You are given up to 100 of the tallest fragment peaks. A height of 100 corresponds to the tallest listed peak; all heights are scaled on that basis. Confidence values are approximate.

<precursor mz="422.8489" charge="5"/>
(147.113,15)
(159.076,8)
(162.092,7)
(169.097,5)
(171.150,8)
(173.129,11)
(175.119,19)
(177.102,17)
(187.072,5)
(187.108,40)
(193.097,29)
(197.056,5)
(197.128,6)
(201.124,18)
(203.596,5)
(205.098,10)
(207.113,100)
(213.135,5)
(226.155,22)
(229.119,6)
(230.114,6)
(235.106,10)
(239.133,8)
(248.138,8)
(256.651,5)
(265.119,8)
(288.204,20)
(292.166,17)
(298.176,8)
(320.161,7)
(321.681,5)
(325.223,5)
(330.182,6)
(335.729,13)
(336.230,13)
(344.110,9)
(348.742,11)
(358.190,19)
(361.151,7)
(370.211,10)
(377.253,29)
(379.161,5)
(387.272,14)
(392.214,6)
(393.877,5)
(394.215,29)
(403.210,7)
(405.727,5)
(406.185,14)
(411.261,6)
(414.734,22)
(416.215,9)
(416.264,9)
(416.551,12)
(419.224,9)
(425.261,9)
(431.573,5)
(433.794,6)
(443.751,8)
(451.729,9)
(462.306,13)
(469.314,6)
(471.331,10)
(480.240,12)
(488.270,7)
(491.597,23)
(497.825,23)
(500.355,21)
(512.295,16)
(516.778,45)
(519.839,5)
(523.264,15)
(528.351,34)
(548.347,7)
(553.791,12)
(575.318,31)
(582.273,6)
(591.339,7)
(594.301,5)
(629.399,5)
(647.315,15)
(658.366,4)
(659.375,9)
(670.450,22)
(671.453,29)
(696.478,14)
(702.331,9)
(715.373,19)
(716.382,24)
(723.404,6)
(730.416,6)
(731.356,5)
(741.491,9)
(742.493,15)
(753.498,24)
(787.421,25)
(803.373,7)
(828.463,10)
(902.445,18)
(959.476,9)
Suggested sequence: VTKEESIDLTAGIPKPVK(+57.02)K, low; alternatively VTKEESIDLTAGIPK(+57.02)PVKK, very low
These differ only in where the modification sits.
Measured neutral mass: 2109.208 Da
Peak identities, assuming the first:
mz,ion
147.113,y1
173.129,a2
201.124,b2
230.114,internal TAG
325.223,internal KPV
377.253,y6++
394.215,b7++
433.794,y7++
451.729,b8++
462.306,y8++
497.825,y9++
528.351,y4
548.347,y10++
753.498,y6
787.421,b7
902.445,b8

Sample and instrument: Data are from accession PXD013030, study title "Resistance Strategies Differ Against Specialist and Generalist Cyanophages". Sample details: organism: Synechococcus; treatment: cyanophage infection. The proteins were cleaved with trypsin. Note that the data were acquired on Q Exactive with HCD fragmentation.